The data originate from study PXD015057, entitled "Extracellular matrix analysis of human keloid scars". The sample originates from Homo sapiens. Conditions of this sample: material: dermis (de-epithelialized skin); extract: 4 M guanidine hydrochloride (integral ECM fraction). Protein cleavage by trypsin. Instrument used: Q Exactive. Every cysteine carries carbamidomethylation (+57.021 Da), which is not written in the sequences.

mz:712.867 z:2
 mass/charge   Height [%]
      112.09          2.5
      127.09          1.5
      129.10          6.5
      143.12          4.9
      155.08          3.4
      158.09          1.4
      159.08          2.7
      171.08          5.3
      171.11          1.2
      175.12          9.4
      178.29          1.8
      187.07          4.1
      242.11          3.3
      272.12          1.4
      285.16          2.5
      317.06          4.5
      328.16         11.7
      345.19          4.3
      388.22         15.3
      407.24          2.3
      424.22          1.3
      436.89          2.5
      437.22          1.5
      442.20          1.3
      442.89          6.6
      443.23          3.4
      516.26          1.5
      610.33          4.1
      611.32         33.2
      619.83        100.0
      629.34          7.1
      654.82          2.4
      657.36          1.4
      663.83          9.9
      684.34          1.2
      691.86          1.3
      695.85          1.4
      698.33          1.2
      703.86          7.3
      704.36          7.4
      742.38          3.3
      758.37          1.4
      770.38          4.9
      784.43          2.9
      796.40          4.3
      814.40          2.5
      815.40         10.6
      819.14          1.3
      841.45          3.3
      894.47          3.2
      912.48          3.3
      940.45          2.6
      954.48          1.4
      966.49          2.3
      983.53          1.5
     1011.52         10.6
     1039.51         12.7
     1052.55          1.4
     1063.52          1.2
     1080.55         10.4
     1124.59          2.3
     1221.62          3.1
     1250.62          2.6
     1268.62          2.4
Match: GEPGLRGEIGNP[Oxidation]GR - 75%
Matched peaks: {"112.09": "Imm-R-NH3", "127.09": "internal PG-CO", "143.12": "internal GL-CO", "155.08": "internal PG", "158.09": "y(1)-NH3", "159.08": "a(2)", "171.08": "internal P[Oxidation]G", "171.11": "internal GL", "175.12": "y(1)", "187.07": "b(2)", "285.16": "internal IGN", "328.16": "y(3)-NH3", "345.19": "y(3)", "442.20": "y(4)-NH3", "516.26": "y(5)", "610.33": "b(6)", "611.32": "y(12)-NH3++", "619.83": "y(12)++", "629.34": "y(6)", "684.34": "y(13)++", "703.86": "precursor-H2O++", "704.36": "precursor-NH3++", "758.37": "y(7)", "796.40": "b(8)", "815.40": "y(8)", "954.48": "y(9)-NH3", "966.49": "b(10)", "1052.55": "a(11)", "1063.52": "b(11)-NH3", "1080.55": "b(11)", "1124.59": "y(11)-NH3", "1221.62": "y(12)-NH3", "1250.62": "b(13)"}